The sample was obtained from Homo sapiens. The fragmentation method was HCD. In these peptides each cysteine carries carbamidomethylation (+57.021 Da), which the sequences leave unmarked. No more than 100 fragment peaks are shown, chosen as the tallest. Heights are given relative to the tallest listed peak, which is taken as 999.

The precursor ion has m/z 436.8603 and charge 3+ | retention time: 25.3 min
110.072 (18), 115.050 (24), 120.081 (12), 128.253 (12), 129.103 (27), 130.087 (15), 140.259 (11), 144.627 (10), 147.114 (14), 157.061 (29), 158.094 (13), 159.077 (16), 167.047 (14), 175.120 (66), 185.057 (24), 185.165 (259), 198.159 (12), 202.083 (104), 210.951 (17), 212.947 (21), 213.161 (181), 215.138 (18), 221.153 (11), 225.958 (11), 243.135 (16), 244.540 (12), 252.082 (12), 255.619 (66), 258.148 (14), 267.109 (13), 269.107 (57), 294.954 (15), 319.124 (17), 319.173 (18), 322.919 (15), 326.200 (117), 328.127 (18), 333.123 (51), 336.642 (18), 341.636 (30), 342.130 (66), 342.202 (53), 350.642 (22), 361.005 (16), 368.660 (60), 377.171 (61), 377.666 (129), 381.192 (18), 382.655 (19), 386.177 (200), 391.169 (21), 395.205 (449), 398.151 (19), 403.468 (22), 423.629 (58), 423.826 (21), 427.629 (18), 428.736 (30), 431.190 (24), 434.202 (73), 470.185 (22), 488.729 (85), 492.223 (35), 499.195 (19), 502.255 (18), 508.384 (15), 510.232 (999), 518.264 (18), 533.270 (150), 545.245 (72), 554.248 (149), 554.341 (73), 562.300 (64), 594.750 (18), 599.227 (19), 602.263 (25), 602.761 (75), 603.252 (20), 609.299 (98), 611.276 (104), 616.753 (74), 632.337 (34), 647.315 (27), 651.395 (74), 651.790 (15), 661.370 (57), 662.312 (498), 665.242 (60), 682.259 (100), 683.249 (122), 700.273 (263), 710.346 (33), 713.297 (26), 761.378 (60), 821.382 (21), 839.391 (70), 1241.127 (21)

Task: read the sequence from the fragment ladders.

Charge 3+ and m/z 436.8603 put the neutral mass of the precursor at 1307.559 Da.

y series, reading in from the C-terminus, initial value water plus a proton (19.018):
y1 175.120: +156.102 = R
y3 395.205: +220.085 = a gap that may be G + Y (this step gives no order)
y4 510.232: +115.027 = D
y5 609.299: +99.067 = V
y6 710.346: +101.047 = T
y7 839.391: +129.045 = E
Last y -> MH+ (whole peptide): 469.18 = an unassigned stretch

The b ions, taken from the N-terminus, build up from a proton (1.007):
b2 202.083: +201.076 = a gap that may be N + S (this step gives no order)
b3 333.123: +131.040 = M
b4 470.185: +137.062 = H
b5 599.227: +129.042 = E
b6 700.273: +101.046 = T

The steps fix [gap 201.076]MHETVD[gap 220.085]R, where a mass stands for residues that they leave open.

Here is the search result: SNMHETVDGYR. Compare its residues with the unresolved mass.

201.076 = SN (calculated 201.075)
220.085 = GY (calculated 220.085)
Its calculated mass is 1307.556 Da, and the precursor gives 1307.559.

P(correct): 99%
Identified fragments:
510.232: y4
395.205: y3
700.273: b6
554.248: y9 2+
683.249: b6-NH3
611.276: y10 2+
202.083: b2
682.259: b6-H2O
609.299: y5
488.729: y8 2+
602.761: y10-NH3 2+
545.245: y9-H2O 2+
839.391: y7
175.120: y1
255.619: y4 2+
342.130: b6-NH3 2+
269.107: MH internal
333.123: b3
492.223: y4-H2O
710.346: y6
341.636: b6-H2O 2+
602.263: y10-H2O 2+
431.190: precursor-NH3 3+
185.057: b2-NH3
350.642: b6 2+
470.185: b4
821.382: y7-H2O
391.169: b7-H2O 2+
499.195: MHET internal
398.151: MHE internal
599.227: b5
110.072: Imm-H
158.094: y1-NH3
267.109: HE internal